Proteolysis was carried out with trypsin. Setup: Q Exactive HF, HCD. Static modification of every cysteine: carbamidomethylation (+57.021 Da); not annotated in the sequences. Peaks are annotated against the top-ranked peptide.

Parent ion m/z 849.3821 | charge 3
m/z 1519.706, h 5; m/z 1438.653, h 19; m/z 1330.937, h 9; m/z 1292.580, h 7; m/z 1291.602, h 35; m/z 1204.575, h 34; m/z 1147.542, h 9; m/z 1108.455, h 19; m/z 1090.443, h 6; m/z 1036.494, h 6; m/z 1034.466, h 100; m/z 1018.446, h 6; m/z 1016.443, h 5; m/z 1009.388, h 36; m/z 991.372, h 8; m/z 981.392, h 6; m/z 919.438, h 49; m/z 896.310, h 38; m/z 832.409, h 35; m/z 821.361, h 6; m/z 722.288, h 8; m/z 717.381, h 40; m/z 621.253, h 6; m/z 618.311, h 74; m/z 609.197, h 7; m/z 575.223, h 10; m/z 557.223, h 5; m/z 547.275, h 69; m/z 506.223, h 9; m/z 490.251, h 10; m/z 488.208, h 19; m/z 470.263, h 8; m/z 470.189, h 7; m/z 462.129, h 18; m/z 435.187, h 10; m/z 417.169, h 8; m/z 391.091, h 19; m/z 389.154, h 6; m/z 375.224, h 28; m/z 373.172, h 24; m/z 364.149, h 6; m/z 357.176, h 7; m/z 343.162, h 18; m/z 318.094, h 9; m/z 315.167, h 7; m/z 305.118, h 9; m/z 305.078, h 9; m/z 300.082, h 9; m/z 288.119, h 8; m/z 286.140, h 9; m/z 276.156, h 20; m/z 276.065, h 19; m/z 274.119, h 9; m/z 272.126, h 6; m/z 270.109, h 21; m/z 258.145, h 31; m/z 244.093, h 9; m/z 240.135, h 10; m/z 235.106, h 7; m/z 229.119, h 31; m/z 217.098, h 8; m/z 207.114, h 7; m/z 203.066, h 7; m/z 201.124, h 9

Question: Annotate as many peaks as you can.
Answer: 201.124 [internal-DI-CO] | 203.066 [internal-DS] | 207.114 [internal-FS-CO] | 217.098 [internal-FS-H2O] | 229.119 [internal-DI] | 235.106 [internal-FS] | 244.093 [internal-AGD] | 258.145 [y(2)-H2O] | 270.109 [b(3)-H2O] | 272.126 [internal-GDV] | 276.065 [internal-DC] | 276.156 [y(2)] | 286.140 [internal-GLD] | 288.119 [b(3)] | 300.082 [internal-DSD-H2O] | 318.094 [internal-DSD] | 343.162 [internal-DVAG] | 364.149 [internal-SEF] | 373.172 [internal-SGLD] | 375.224 [y(3)] | 391.091 [internal-DCD] | 435.187 [b(4)] | 462.129 [internal-ADCD] | 488.208 [b(5)-H2O] | 490.251 [y(4)] | 506.223 [b(5)] | 547.275 [y(5)] | 618.311 [y(6)] | 621.253 [b(6)] | 717.381 [y(7)] | 832.409 [y(8)] | 896.310 [b(8)] | 919.438 [y(9)] | 991.372 [b(9)-H2O] | 1009.388 [b(9)] | 1016.443 [y(10)-H2O] | 1034.466 [y(10)] | 1090.443 [b(10)-H2O] | 1108.455 [b(10)] | 1147.542 [y(11)] | 1204.575 [y(12)] | 1291.602 [y(13)] | 1438.653 [y(14)] | 1519.706 [y(15)-H2O]

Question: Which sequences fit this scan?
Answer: {"ASEFADCDIVFSGLDSDVAGDVEK": "99%"}

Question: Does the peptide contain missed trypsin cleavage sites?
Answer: The peptide contains none.

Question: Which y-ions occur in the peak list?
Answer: y2, y3, y4, y5, y6, y7, y8, y9, y10, y11, y12, y13 and y14.

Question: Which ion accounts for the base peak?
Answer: Peak m/z 1034.466 -> y(10): the last 10 residues (DSDVAGDVEK), charge 1+.

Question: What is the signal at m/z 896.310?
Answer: The peak at m/z 896.310 is assigned to b(8), which represents the first 8 residues (ASEFADCD), charge 1+.